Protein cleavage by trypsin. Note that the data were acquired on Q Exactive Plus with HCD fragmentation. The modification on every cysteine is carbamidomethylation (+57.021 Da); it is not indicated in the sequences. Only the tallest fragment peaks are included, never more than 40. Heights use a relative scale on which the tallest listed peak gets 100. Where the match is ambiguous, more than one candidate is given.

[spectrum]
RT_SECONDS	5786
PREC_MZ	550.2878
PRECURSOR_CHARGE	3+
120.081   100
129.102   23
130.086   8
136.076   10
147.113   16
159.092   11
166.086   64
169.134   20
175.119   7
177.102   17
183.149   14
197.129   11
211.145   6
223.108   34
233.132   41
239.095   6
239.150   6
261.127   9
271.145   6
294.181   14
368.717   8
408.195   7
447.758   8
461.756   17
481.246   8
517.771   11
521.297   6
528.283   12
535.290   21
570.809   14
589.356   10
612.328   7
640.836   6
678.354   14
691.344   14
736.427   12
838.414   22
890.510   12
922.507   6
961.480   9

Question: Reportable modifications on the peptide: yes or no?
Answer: No, none.

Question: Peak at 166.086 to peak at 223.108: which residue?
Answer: For a gap of 57.022, the match is glycine (G), with residue mass 57.021.

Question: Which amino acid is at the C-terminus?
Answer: The residue is phenylalanine (F).

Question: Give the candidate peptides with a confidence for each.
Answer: VRPVHFWFATGGAGF (confidence 0.99)

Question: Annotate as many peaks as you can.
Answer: 120.081 b2-NH3 2+ | 159.092 imm W | 166.086 y1 | 169.134 internal PV-CO | 197.129 internal PV | 223.108 y2 | 239.150 b2-NH3 | 368.717 b6 2+ | 461.756 b7 2+ | 535.290 b8 2+ | 570.809 b9 2+ | 589.356 b5 | 612.328 b10-H2O 2+ | 640.836 b11-H2O 2+ | 678.354 b12 2+ | 736.427 b6 | 922.507 b7